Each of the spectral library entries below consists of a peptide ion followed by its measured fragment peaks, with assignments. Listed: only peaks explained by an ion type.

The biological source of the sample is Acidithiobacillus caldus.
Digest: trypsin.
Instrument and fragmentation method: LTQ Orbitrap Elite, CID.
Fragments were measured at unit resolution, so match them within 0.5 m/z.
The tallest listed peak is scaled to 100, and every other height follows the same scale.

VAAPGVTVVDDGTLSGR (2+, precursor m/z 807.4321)
MZ=495.4 int=4 ion=b6
MZ=590.4 int=4 ion=y6
MZ=687.1 int=100 ion=y14 2+
MZ=695.5 int=4 ion=b8
MZ=696.4 int=1 ion=b8 isotope
MZ=705.5 int=4 ion=y7
MZ=722.6 int=31 ion=y15 2+
MZ=776.5 int=3 ion=b9-H2O
MZ=794.5 int=4 ion=b9
MZ=795.5 int=2 ion=b9 isotope
MZ=798.3 int=12 ion=precursor-H2O 2+
MZ=820.4 int=5 ion=y8
MZ=821.5 int=2 ion=y8 isotope
MZ=919.5 int=11 ion=y9
MZ=920.7 int=3 ion=y9 isotope
MZ=1119.6 int=11 ion=y11
MZ=1120.6 int=5 ion=y11 isotope
MZ=1372.9 int=3 ion=y14
MZ=1374.0 int=2 ion=y14 isotope
How sure: firm, 99%

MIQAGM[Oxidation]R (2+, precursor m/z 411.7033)
MZ=175.1 int=8 ion=y1
MZ=217.1 int=46 ion=a2
MZ=245.1 int=34 ion=b2
MZ=289.8 int=29 ion=y5 2+
MZ=346.2 int=10 ion=y6 2+
MZ=373.2 int=25 ion=b3
MZ=379.1 int=62 ion=y3
MZ=380.1 int=8 ion=y3 isotope
MZ=402.7 int=89 ion=precursor-H2O 2+
MZ=450.2 int=38 ion=y4
MZ=451.2 int=12 ion=y4 isotope
MZ=578.3 int=100 ion=y5
MZ=579.3 int=20 ion=y5 isotope
MZ=674.3 int=7 ion=y6-NH3
How sure: firm, 99%

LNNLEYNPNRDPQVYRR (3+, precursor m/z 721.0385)
MZ=409.9 int=100 ion=y6 2+
MZ=651.1 int=3 ion=y10 2+
MZ=712.1 int=31 ion=b12-H2O 2+
MZ=789.5 int=5 ion=y12 2+
MZ=818.6 int=2 ion=y6
MZ=967.6 int=3 ion=y15 2+
MZ=994.3 int=5 ion=b16 2+
MZ=1203.7 int=2 ion=y9
MZ=1204.6 int=2 ion=y9 isotope
MZ=1343.7 int=24 ion=b11
MZ=1344.7 int=15 ion=b11 isotope
How sure: firm, 99%

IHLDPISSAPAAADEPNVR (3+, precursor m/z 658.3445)
MZ=459.0 int=47 ion=b9-H2O 2+
MZ=467.7 int=11 ion=b9 2+
MZ=485.3 int=42 ion=y4
MZ=516.3 int=7 ion=b10 2+
MZ=520.3 int=100 ion=y10 2+
MZ=551.9 int=16 ion=b11 2+
MZ=578.4 int=15 ion=b12-H2O 2+
MZ=587.4 int=42 ion=b12 2+
MZ=622.9 int=52 ion=b13 2+
MZ=680.4 int=17 ion=b14 2+
MZ=729.4 int=38 ion=y6
MZ=744.9 int=53 ion=b15 2+
MZ=800.5 int=33 ion=y7
MZ=871.4 int=12 ion=y8
MZ=900.2 int=25 ion=b18 2+
MZ=934.5 int=53 ion=b9
MZ=935.6 int=8 ion=b9 isotope
MZ=1039.6 int=30 ion=y10
MZ=1040.6 int=8 ion=y10 isotope
How sure: firm, 99%